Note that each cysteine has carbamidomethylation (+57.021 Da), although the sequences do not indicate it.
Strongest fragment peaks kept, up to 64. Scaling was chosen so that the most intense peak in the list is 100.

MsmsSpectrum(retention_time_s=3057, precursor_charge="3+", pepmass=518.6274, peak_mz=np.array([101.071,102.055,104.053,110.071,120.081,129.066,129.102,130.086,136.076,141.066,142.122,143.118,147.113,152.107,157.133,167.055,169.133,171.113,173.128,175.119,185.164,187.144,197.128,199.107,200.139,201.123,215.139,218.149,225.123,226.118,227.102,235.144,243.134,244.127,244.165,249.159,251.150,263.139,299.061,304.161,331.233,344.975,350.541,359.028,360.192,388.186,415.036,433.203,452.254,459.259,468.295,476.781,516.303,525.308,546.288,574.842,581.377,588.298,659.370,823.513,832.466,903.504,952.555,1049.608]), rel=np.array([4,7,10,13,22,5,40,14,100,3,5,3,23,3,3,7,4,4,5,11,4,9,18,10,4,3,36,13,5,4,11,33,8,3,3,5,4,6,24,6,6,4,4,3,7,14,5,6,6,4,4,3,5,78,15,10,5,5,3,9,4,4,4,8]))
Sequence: ELYVPENKLHLAK
Estimated confidence: 99%
Modified residues: none
Elemental formula: C72H116N18O20
Calculated mass: 1552.8613 Da
Error: -0.6 ppm
Backbone bonds with an ion: 10 of 12
Protein: Bifunctional 3'-phosphoadenosine 5'-phosphosulfate synthase 1 (PAPSS1, O43252)
Protein positions: 236-248
Protein's organism: Homo sapiens
Observed mass: 1552.860 Da
Order not fixed by the main ion series: E1-L2, N7-K8
Assigned peaks:
- 147.113: y1
- 218.149: y2
- 331.233: y3
- 468.295: y4
- 581.377: y5
- 823.513: y7
- 952.555: y8
- 476.781: y8^2
- 1049.608: y9
- 525.308: y9^2
- 574.842: y10^2
- 243.134: b2
- 129.102: y1-H2O
- 130.086: y1-NH3
- 200.139: y2-H2O
- 201.123: y2-NH3
- 516.303: y9-H2O^2
- 225.123: b2-H2O
- 388.186: b3-H2O
- 102.055: a1
- 215.139: a2
- 169.133: int. VP-CO
- 197.128: int. VP
- 199.107: int. PE-CO
- 227.102: int. PE
- 235.144: int. YV-CO
- 251.150: int. LH
- 263.139: int. YV
- 360.192: int. YVP
- 110.071: imm(H)
- 136.076: imm(Y)

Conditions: The sample was obtained from Homo sapiens. Experimental condition: method: strong cation exchange fractionation; extract: strong cation exchange peptide fraction; fraction: SCX fraction X. The digestion used trypsin. Fragmented by HCD.